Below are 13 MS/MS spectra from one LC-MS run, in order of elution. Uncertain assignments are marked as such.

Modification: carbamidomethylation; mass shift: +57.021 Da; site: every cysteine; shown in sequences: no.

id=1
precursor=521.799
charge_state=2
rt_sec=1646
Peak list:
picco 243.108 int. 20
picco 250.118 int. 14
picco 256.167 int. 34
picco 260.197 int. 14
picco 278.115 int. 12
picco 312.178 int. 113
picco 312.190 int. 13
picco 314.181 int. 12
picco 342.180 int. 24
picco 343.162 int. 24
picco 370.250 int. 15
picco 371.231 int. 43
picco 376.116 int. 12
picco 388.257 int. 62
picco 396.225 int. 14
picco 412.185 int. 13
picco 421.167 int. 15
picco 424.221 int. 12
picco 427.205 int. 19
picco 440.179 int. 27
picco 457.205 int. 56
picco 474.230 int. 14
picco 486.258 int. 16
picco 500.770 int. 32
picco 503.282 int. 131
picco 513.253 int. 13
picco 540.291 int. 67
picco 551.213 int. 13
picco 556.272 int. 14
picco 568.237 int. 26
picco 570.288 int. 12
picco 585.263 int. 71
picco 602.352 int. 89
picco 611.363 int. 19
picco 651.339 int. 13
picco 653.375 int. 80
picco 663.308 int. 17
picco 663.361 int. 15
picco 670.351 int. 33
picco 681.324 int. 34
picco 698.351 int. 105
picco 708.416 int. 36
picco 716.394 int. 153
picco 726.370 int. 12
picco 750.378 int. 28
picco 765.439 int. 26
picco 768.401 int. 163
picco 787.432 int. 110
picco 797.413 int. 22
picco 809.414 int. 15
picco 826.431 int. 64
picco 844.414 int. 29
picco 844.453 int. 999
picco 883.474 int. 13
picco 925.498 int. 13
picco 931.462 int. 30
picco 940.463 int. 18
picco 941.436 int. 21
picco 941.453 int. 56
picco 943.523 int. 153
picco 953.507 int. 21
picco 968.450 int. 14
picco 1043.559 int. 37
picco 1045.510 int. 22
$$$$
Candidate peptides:
  VVGANVDQLK 0.99
Mods: none | Theoretical neutral mass: 1041.5819 Da | Share of listed intensity explained: 56% | Cleavages seen: 8 of 9 | Measured neutral mass: 1041.583 Da
Labelled peaks: 243.11 int(GAN) | 256.17 b3 | 260.20 y2 | 342.18 int(VGAN) | 343.16 int(VDQ) | 371.23 y3-NH3 | 388.26 y3 | 424.22 b5-NH3 | 457.21 int(NVDQ) | 486.26 y4-NH3 | 503.28 y4 | 602.35 y5 | 716.39 y6 | 787.43 y7 | 844.45 y8 | 943.52 y9

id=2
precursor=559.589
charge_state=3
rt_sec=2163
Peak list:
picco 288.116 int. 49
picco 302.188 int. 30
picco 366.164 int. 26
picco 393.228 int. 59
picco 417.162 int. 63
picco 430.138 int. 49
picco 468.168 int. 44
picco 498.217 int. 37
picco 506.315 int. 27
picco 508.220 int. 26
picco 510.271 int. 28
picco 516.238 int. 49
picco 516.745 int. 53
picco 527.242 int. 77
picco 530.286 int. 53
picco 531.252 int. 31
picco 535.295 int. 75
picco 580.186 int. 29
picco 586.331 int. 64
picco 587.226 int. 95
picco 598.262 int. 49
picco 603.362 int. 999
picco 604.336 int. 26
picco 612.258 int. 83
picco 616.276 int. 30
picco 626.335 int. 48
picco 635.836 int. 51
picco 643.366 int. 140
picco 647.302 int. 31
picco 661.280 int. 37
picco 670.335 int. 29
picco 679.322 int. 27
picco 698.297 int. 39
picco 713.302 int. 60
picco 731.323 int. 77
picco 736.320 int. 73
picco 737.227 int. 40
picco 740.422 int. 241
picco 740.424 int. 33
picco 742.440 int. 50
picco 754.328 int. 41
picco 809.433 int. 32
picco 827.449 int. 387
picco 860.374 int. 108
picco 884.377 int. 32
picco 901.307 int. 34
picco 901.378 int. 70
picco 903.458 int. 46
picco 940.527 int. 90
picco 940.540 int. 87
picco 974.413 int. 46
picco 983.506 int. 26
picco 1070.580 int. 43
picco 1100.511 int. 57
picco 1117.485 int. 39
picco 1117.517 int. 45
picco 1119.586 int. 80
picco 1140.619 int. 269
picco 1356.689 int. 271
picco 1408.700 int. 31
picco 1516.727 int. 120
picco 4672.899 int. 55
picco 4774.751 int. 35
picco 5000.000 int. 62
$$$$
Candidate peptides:
  CCSEAEISHPIAFR 0.99
Mods: only the fixed ones | Theoretical neutral mass: 1675.7447 Da | Share of listed intensity explained: 54% | Cleavages seen: 10 of 13 | Measured neutral mass: 1675.745 Da
Labelled peaks: 302.19 y5++ | 393.23 y3 | 417.16 int(SEAE) | 506.32 y4 | 535.30 y9++ | 586.33 y5-NH3 | 603.36 y5 | 626.34 y11-H2O++ | 670.34 y12-NH3++ | 737.23 b6 | 740.42 y6 | 809.43 y7-H2O | 827.45 y7 | 940.54 y8 | 1140.62 y10 | 1356.69 y12 | 1516.73 y13

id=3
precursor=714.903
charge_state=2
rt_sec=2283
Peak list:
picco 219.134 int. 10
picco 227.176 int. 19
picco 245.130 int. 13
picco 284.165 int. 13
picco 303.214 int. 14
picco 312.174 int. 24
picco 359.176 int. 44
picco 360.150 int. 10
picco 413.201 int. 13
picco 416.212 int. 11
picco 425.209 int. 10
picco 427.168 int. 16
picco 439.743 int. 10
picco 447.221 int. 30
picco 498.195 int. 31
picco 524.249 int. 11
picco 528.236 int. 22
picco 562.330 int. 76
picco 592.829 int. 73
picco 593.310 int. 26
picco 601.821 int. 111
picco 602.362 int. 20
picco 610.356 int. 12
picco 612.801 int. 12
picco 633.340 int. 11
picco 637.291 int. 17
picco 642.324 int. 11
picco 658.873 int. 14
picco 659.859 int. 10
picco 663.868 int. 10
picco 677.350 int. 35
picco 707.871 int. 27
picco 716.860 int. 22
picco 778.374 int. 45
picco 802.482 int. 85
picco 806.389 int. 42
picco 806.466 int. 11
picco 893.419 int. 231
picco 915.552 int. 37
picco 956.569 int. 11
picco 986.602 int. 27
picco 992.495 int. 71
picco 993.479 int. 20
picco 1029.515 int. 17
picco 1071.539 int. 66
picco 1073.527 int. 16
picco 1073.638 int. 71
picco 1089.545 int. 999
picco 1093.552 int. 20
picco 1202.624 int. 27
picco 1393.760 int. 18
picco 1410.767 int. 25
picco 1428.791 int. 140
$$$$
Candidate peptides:
  LILPVSEDHLHR 0.65
  IILPVSEDHLHR 0.35
I/L variants: identical fragment masses.
Measured neutral mass: 1427.791 Da
Labelled peaks, taking the likeliest candidate: 227.18 b2 | 312.17 y2 | 413.20 int(PVSE) | 447.22 y7++ | 562.33 y4 | 593.31 y10-NH3++ | 601.82 y10++ | 677.35 y5 | 806.39 y6 | 893.42 y7 | 992.50 y8 | 1071.54 y9-H2O | 1089.55 y9 | 1202.62 y10 | 1428.79 p

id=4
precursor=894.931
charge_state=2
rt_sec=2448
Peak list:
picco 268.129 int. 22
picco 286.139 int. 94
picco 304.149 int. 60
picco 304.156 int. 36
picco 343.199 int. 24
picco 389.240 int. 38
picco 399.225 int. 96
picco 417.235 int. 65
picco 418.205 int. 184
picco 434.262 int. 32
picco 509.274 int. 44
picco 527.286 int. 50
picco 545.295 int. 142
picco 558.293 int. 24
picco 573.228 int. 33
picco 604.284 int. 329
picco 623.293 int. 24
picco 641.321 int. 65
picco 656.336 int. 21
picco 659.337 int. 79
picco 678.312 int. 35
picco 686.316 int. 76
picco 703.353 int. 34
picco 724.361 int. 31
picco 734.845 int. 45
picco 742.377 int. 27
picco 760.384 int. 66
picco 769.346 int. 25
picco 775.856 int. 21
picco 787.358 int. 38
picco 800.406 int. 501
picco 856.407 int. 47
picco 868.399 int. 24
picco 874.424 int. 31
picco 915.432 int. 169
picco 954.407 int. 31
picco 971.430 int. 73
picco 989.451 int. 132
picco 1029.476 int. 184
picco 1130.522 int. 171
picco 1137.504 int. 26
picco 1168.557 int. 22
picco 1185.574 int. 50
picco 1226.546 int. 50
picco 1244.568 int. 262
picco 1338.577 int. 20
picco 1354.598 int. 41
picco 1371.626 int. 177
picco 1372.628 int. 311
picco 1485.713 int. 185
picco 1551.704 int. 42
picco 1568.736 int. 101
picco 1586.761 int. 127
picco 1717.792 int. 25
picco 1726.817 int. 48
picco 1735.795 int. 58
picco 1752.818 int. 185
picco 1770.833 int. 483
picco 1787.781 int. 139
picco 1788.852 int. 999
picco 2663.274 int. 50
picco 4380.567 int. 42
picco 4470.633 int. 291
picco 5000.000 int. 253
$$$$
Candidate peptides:
  TTTIQNTNDPVWNER 0.99
Mods: none | Theoretical neutral mass: 1787.8438 Da | Share of listed intensity explained: 63% | Cleavages seen: 11 of 14 | Measured neutral mass: 1787.847 Da
Labelled peaks: 286.14 b3-H2O | 304.15 b3 | 343.20 int(TIQ) | 389.24 a4 | 399.23 b4-H2O | 417.24 b4 | 418.21 y3 | 527.29 b5-H2O | 545.30 b5 | 604.28 y4 | 641.32 b6-H2O | 659.34 b6 | 703.35 y5 | 734.85 y12-NH3++ | 742.38 b7-H2O | 760.38 b7 | 800.41 y6 | 874.42 b8 | 915.43 y7 | 989.45 b9 | 1029.48 y8 | 1130.52 y9 | 1168.56 b11-NH3 | 1185.57 b11 | 1226.55 y10-H2O | 1244.57 y10 | 1372.63 y11 | 1568.74 y13-H2O | 1586.76 y13 | 1788.85 p

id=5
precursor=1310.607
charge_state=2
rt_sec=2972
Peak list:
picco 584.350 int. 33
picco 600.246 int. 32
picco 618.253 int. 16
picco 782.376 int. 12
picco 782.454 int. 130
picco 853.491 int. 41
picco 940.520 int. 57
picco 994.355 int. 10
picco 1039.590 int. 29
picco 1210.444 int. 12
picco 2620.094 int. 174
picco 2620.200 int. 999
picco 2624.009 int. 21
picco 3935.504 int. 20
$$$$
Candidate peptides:
  CEQSICTDSEGSQVVSAPTPAQLR 0.90
Mods: only the fixed ones | Theoretical neutral mass: 2619.1905 Da | Share of listed intensity explained: 86% | Cleavages seen: 8 of 23 | Measured neutral mass: 2619.199 Da
Labelled peaks: 584.35 y5 | 600.25 b5-H2O | 618.25 b5 | 782.45 y7 | 853.49 y8 | 940.52 y9 | 994.36 b8 | 1039.59 y10 | 1210.44 b10 | 2620.20 p

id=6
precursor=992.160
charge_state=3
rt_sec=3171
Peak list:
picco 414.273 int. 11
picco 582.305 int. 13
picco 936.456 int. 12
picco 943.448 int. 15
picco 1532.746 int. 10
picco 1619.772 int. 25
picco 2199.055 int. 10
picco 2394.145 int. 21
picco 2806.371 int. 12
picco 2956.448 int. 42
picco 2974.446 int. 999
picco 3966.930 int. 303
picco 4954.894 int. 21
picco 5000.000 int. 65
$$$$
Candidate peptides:
  APWGAVGHGALYHSQSPEAQFMHTPGIK 0.40
  APWGAVGHGALYHSQSPEAQFMHTPGLK 0.20
I/L variants: identical fragment masses.
Measured neutral mass: 2973.458 Da
Labelled peaks, taking the likeliest candidate: 414.27 y4 | 582.31 b6 | 1532.75 b15 | 1619.77 b16 | 2199.06 y20 | 2806.37 y26 | 2974.45 p

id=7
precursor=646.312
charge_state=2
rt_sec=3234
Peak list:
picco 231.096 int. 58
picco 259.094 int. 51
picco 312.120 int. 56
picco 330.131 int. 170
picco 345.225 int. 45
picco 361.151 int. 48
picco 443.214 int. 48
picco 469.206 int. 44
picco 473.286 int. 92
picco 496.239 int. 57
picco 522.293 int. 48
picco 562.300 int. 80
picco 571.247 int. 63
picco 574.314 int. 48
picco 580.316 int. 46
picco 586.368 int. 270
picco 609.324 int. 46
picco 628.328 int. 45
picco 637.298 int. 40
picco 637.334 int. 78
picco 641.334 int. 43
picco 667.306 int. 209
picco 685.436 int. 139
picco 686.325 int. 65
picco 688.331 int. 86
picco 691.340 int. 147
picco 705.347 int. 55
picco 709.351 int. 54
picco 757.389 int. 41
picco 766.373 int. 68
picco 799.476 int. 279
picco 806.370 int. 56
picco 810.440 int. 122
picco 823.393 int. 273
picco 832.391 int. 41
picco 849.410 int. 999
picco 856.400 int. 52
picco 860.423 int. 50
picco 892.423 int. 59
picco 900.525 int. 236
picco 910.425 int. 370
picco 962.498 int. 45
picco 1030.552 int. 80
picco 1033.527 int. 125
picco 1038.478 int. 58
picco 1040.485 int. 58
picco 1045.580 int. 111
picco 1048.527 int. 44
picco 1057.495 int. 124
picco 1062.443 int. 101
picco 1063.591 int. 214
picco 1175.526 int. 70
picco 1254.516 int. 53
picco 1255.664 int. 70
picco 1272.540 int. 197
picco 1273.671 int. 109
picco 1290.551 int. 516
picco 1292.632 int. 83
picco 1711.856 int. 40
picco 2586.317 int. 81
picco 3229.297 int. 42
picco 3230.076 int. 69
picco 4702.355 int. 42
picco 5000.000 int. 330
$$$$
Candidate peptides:
  EEAIPSDFIDR 0.90
Mods: none | Theoretical neutral mass: 1290.6092 Da | Share of listed intensity explained: 22% | Cleavages seen: 3 of 10 | Measured neutral mass: 1290.609 Da
Labelled peaks: 231.10 a2 | 259.09 b2 | 312.12 b3-H2O | 330.13 b3 | 443.21 b4 | 637.30 p-H2O++ | 832.39 y7-NH3 | 849.41 y7 | 962.50 y8 | 1033.53 y9
Probable second peptide in the scan: EVYTNVIQGLR, charge 2, m/z 646.36; its peaks: 345.23 y3 | 473.29 y4 | 586.37 y5 | 685.44 y6 | 799.48 y7 | 900.53 y8 | 1063.59 y9

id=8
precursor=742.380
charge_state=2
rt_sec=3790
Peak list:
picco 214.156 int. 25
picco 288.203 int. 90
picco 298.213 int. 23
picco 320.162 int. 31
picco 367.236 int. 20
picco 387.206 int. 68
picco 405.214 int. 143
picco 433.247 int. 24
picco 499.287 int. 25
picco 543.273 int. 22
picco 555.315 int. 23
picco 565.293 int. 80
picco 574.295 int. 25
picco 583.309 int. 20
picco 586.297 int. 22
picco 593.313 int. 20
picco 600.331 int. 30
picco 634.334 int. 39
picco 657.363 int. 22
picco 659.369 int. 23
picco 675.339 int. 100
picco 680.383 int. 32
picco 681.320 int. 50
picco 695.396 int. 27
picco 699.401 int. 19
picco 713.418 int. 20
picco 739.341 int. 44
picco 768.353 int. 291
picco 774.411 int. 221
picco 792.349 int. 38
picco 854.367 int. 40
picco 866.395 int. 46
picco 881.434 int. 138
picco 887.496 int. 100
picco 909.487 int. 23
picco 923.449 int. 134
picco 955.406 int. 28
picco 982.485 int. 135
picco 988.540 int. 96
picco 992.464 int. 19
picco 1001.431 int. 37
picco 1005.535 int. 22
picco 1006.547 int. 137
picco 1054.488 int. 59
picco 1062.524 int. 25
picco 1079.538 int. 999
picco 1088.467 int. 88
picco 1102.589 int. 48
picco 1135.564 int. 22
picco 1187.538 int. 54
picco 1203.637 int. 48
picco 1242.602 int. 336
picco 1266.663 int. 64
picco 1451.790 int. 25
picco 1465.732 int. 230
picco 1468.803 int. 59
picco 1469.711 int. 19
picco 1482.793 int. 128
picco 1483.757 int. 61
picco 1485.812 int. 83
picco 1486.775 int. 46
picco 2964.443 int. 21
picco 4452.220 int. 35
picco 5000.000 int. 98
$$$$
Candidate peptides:
  QLYPTLSDYDIR 0.99
Mods: none | Theoretical neutral mass: 1482.7355 Da | Share of listed intensity explained: 44% | Cleavages seen: 7 of 11 | Measured neutral mass: 1482.745 Da
Labelled peaks: 214.16 a2 | 288.20 y2 | 387.21 b3-H2O | 405.21 b3 | 681.32 y5 | 768.35 y6 | 881.43 y7 | 982.49 y8 | 1079.54 y9 | 1242.60 y10

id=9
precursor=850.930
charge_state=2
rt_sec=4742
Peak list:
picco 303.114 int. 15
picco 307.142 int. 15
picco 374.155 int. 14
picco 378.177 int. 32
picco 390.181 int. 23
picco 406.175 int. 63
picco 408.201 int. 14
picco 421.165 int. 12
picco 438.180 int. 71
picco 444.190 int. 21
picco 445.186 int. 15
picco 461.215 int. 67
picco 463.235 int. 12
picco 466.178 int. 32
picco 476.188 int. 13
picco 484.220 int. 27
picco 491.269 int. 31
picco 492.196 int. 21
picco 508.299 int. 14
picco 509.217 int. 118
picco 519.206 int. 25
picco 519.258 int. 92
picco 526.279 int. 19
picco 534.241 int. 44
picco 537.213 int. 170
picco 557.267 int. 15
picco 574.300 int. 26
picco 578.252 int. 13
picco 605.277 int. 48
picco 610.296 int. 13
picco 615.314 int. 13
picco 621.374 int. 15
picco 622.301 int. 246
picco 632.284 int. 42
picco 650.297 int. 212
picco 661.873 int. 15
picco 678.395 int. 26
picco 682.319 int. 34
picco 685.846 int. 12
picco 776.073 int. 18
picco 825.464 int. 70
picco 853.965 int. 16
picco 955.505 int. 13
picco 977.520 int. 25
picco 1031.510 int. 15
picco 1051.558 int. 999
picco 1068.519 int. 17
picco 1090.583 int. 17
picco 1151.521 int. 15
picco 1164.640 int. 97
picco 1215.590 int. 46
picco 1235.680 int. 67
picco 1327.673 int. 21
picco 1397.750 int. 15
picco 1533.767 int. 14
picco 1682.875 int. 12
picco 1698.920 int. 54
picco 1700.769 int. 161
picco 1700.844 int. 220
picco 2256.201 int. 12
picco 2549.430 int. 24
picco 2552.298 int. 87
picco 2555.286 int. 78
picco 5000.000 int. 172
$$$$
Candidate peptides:
  MGGGYAIPEFGLAYVR 0.90
Mods: none | Theoretical neutral mass: 1699.8392 Da | Share of listed intensity explained: 62% | Cleavages seen: 7 of 15 | Measured neutral mass: 1699.845 Da
Labelled peaks: 303.11 b4 | 438.18 a5 | 466.18 b5 | 509.22 a6 | 519.21 b6-H2O | 526.28 y9++ | 537.21 b6 | 615.31 int(PEFGLA) | 621.37 y5 | 622.30 a7 | 632.28 b7-H2O | 650.30 b7 | 678.40 y6 | 825.46 y7 | 1051.56 y9 | 1164.64 y10 | 1235.68 y11 | 1700.84 p

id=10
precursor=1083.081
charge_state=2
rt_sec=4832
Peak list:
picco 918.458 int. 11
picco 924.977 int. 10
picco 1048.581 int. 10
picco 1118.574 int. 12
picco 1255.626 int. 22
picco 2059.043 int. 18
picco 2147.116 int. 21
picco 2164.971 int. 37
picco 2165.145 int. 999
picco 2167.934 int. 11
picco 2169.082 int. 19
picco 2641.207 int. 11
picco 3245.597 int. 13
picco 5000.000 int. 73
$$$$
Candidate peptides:
  VGVLAEDLLHSLTENEQVAK 0.60
Measured neutral mass: 2164.147 Da
Labelled peaks: 918.46 y8 | 924.98 b17++ | 1118.57 y10 | 1255.63 y11 | 2165.15 p

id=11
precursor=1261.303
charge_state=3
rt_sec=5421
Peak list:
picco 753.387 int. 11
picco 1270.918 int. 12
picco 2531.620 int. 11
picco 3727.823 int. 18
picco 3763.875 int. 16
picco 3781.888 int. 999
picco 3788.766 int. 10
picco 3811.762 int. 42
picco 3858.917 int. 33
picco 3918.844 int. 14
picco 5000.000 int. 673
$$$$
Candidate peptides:
  APLQQTNPPSIPICELFPDGNFPEGQILEHPTPK 0.60
Measured neutral mass: 3780.887 Da
Labelled peaks: 753.39 b7 | 3781.89 p

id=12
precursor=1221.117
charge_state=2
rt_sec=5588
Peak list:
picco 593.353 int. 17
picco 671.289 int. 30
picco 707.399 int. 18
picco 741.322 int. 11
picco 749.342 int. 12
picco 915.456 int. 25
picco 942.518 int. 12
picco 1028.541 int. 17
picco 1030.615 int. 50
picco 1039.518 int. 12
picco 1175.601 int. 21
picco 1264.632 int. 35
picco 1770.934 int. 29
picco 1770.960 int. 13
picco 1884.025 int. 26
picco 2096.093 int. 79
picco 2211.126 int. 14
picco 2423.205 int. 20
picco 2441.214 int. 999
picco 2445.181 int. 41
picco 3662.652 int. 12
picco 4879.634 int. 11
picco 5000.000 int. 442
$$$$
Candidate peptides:
  TEDPDLPAFYFDPLINPIAHR 0.90
Mods: none | Theoretical neutral mass: 2440.2063 Da | Share of listed intensity explained: 65% | Cleavages seen: 7 of 20 | Measured neutral mass: 2440.219 Da
Labelled peaks: 593.35 y5 | 671.29 b6 | 707.40 y6 | 942.52 y16++ | 1030.62 y9 | 1770.93 y15 | 1884.03 y16 | 2096.09 y18 | 2211.13 y19 | 2441.21 p

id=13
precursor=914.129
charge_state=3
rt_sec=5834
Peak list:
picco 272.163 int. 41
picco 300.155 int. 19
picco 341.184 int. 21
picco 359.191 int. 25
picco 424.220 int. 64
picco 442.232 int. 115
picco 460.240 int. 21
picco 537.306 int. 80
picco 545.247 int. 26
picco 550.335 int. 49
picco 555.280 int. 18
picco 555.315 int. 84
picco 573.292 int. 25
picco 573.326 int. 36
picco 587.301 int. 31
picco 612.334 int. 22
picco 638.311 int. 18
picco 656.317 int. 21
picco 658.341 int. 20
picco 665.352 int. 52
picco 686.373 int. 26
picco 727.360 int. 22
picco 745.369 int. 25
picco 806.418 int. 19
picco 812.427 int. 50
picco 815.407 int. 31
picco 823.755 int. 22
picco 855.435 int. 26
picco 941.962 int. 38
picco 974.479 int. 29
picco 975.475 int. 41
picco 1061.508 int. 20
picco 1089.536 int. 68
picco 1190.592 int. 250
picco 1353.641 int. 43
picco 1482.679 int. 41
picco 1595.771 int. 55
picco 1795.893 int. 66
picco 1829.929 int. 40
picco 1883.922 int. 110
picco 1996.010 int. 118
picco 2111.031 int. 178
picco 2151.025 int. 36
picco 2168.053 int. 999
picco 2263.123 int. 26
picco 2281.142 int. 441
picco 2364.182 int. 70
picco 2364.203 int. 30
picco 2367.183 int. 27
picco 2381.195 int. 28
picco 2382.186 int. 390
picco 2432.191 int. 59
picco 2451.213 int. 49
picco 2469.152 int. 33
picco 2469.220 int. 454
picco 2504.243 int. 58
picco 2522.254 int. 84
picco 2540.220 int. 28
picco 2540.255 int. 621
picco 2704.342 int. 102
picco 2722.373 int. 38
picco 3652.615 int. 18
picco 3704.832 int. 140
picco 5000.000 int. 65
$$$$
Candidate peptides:
  SIASTIGNLSSLLEYTDYFDQFKK 0.99
Mods: none | Theoretical neutral mass: 2739.3643 Da | Share of listed intensity explained: 67% | Cleavages seen: 10 of 23 | Measured neutral mass: 2739.365 Da
Labelled peaks: 272.16 b3 | 341.18 b4-H2O | 359.19 b4 | 442.23 b5-H2O | 460.24 b5 | 550.34 y4 | 555.32 b6-H2O | 573.33 b6 | 612.33 b7-H2O | 727.36 b8-NH3 | 812.43 y6 | 855.44 y13++ | 1883.92 y15 | 2111.03 y17 | 2151.03 y18-NH3 | 2168.05 y18 | 2263.12 y19-H2O | 2281.14 y19 | 2364.18 y20-H2O | 2382.19 y20 | 2451.21 y21-H2O | 2469.22 y21 | 2522.25 y22-H2O | 2540.26 y22

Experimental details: Sample organism: Adineta vaga. Conditions of this sample: material: whole animal soluble protein extract. The digest was prepared with trypsin. Data were collected on timsTOF Pro.